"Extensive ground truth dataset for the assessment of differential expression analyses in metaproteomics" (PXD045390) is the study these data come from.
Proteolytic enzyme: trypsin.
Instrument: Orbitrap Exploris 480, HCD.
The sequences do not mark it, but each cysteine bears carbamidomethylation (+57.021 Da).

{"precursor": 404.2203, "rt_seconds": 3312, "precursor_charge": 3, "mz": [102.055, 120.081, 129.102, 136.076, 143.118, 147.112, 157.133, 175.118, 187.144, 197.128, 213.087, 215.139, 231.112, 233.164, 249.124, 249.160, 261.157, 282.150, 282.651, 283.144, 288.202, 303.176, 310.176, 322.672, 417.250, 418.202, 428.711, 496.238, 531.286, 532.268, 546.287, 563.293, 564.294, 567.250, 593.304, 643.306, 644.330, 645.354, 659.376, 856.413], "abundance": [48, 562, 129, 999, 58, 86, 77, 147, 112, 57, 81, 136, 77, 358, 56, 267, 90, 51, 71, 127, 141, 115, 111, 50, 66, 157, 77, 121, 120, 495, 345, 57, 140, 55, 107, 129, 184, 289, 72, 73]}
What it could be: {"IAGLPDPDEKR": 0.90}
Mods: none
Precursor mass error: +3.1 ppm
Matched intensity: 10%
Cleavages seen: 3 of 10
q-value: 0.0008
Neutral mass: 1209.639 Da
Peak assignments: 102.055 = imm. E; 157.133 = a2; 175.118 = y1; 322.672 = y5²⁺; 428.711 = y7²⁺; 644.330 = y5; 856.413 = y7